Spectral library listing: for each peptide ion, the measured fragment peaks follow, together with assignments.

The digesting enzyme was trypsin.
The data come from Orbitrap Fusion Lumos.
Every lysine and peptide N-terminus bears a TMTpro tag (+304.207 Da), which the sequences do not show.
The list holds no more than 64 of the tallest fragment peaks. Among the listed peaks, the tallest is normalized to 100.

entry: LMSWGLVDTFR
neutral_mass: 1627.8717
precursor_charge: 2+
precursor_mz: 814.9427
mass_to_charge: [175.118, 209.253, 216.447, 226.811, 226.826, 230.170, 230.720, 251.202, 305.160, 305.214, 322.187, 323.225, 376.288, 378.198, 379.209, 390.303, 404.282, 406.209, 418.298, 423.235, 423.271, 440.238, 451.321, 458.775, 519.346, 521.234, 538.260, 549.339, 618.356, 636.370, 637.326, 662.382, 710.443, 745.536, 750.413, 792.928, 794.450, 807.435, 822.446, 879.466, 992.559, 993.521, 1080.549, 1091.613, 1206.643, 1211.587, 1324.671, 1396.712, 1399.714, 1450.717, 1467.742, 1471.750, 1473.759]
int: [17, 3, 3, 13, 61, 11, 3, 3, 9, 8, 7, 6, 3, 3, 5, 18, 4, 5, 38, 91, 5, 4, 5, 4, 10, 6, 7, 19, 4, 12, 5, 3, 3, 5, 6, 4, 5, 15, 5, 20, 13, 11, 21, 8, 13, 27, 8, 3, 9, 15, 100, 61, 61]
annotation: ["y1", null, null, null, null, null, null, null, "y2-NH3", "cleaved tag", "y2", null, null, null, null, "a1", null, "y3-NH3", "b1", "y3", null, null, null, null, null, "y4-NH3", "y4", "b2", "b3-H2O", "b3", "y5", null, null, null, "y6", null, "a4", "y7", "b4", "b5", "b6", "y8", "y9", "b7", "b8", "y10", null, null, null, null, null, null, null]
Posterior probability: 0.99

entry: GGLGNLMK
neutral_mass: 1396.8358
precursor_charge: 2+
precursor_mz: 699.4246
mass_to_charge: [221.083, 225.042, 226.819, 230.170, 233.179, 239.095, 294.191, 295.101, 299.061, 305.214, 362.236, 388.287, 419.257, 422.222, 451.320, 504.346, 532.340, 582.360, 589.362, 606.387, 638.326, 639.316, 675.407, 690.420, 690.909, 695.444, 703.405, 705.370, 709.380, 769.369, 786.394, 787.391, 788.493, 792.459, 804.416, 809.487, 815.490, 816.489, 866.507, 875.476, 876.477, 902.509, 919.531, 930.505, 932.498, 947.529, 965.538, 979.589, 1004.532, 1011.550, 1036.612, 1075.575, 1077.563, 1083.585, 1093.631, 1148.640, 1150.656, 1165.667, 1168.680, 1219.684, 1222.692, 1236.706, 1240.711, 1242.724]
int: [2, 2, 14, 10, 13, 1, 1, 1, 2, 11, 9, 4, 9, 2, 28, 10, 13, 21, 9, 2, 3, 1, 4, 4, 9, 12, 28, 2, 1, 1, 1, 2, 9, 2, 2, 8, 1, 34, 17, 2, 2, 1, 3, 1, 2, 22, 6, 5, 3, 3, 7, 3, 3, 3, 11, 1, 1, 12, 7, 14, 5, 100, 67, 14]
annotation: [null, null, null, null, null, null, null, null, null, "cleaved tag", "b1", null, "b2", null, "y1", "a3", "b3", "y2", "b4", null, null, null, "a5", "p-H2O++", "p-NH3++", "y3", "b5", null, null, null, null, null, "a6", "y4-NH3", null, "y4", null, "b6", "y5", null, null, null, "a7", "b7-NH3", null, "b7", null, "y6", null, null, "y7", null, null, null, null, null, null, null, null, null, null, null, null, null]
Posterior probability: 0.99

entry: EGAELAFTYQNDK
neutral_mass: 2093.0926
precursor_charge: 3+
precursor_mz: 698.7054
mass_to_charge: [120.080, 136.075, 221.084, 225.043, 226.811, 226.827, 230.170, 239.095, 244.093, 281.661, 295.103, 299.062, 302.149, 305.214, 346.202, 388.288, 402.725, 406.262, 438.243, 451.321, 455.745, 491.278, 511.261, 518.266, 522.359, 555.361, 558.796, 562.311, 566.348, 567.801, 604.362, 612.876, 633.862, 661.384, 680.390, 688.372, 691.352, 735.362, 755.921, 756.420, 756.912, 778.429, 779.942, 790.429, 791.424, 801.457, 804.439, 805.465, 808.447, 859.440, 872.488, 875.478, 877.462, 893.455, 943.530, 948.577, 952.598, 971.508, 1021.516, 1022.537, 1056.622, 1105.589, 1123.593, 1239.651]
int: [30, 32, 13, 11, 26, 69, 11, 21, 11, 10, 9, 14, 8, 8, 11, 10, 24, 22, 17, 58, 11, 19, 9, 14, 9, 40, 9, 14, 26, 25, 41, 8, 20, 17, 58, 54, 100, 9, 9, 10, 8, 9, 18, 14, 19, 18, 50, 17, 19, 14, 32, 66, 16, 16, 37, 9, 9, 8, 36, 18, 8, 14, 9, 15]
annotation: ["imm(F)", "imm(Y)", null, null, null, null, null, null, null, null, null, null, null, "cleaved tag", null, null, null, "a1", null, "y1", null, "b2", null, null, null, null, null, "b3", "y2", null, null, null, null, null, "y3", null, "b4", null, null, null, null, null, null, "y4-H2O", "y4-NH3", null, "b5", null, "y4", null, null, "b6", null, null, null, null, null, "y5", null, "b7", null, "b8-H2O", "b8", null]
Posterior probability: 0.99